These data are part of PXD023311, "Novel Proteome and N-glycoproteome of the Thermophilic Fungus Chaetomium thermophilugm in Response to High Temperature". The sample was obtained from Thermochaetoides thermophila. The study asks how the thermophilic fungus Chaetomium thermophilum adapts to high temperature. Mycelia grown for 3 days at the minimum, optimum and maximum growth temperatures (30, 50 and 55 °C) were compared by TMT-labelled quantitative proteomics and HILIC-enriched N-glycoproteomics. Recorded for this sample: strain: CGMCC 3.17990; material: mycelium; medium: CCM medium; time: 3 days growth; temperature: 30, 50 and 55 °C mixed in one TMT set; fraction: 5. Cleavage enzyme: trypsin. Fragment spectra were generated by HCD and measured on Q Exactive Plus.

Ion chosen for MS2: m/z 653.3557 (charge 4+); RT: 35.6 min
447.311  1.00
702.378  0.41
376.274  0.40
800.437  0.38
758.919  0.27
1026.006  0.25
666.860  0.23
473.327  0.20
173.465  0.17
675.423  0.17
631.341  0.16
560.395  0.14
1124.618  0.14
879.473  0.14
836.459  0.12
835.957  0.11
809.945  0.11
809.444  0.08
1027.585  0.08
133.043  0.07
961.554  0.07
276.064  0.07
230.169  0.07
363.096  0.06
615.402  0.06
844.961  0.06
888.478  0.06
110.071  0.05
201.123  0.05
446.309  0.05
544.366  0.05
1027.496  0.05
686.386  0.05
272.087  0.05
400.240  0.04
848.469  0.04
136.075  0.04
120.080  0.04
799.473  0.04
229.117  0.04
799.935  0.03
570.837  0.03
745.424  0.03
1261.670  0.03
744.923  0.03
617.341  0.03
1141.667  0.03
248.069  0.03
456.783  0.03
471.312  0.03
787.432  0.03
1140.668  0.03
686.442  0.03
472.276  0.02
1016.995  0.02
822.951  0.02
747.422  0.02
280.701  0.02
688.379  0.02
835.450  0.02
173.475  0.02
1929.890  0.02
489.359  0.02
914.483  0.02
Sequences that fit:
  (tmt)-QIFETIYHAALTASC(cam)DIAK(tmt), 0.99
PTMs: a TMT 6/10/11-plex tag on the N-terminus, carbamidomethylation on C15 and a TMT 6/10/11-plex tag on K19 | Molecular formula: C112[13C]8H190N26[15N]2O34S | Theoretical neutral mass: 2609.3929 Da | Mass error: +0.3 ppm | Matched intensity: 80% | Cleavages seen: 16 of 18 | Source protein: Ribonucleoside-diphosphate reductase (CTHT_0007080, G0RYL1) | Taxon: Chaetomium thermophilum | Residues the ladder does not order: Q1-I2, F3-E4
Matched peaks: 110.071 -> Imm-H; 120.080 -> Imm-F; 133.043 -> Imm-C(cam); 136.075 -> Imm-Y; 201.123 -> int. DI-28; 229.117 -> int. DI; 230.169 -> intact tag; 248.069 -> int. SC(cam); 276.064 -> int. C(cam)D; 280.701 -> y3^2; 363.096 -> int. SC(cam)D; 376.274 -> y1; 447.311 -> y2; 471.312 -> b2; 560.395 -> y3; 631.341 -> b8^2; 666.860 -> b9^2; 675.423 -> y4; 702.378 -> b10^2; 747.422 -> b4; 758.919 -> b11^2; 800.437 -> b12-18^2; 809.444 -> b12^2; 809.945 -> b12^2+i; 835.450 -> y5; 835.957 -> b13-18^2; 836.459 -> b13-18^2+i; 844.961 -> b13^2; 848.469 -> b5; 879.473 -> b14-18^2; 888.478 -> b14^2; 961.554 -> b6; 1016.995 -> b16-18^2; 1026.006 -> b16^2; 1124.618 -> b7; 1261.670 -> b8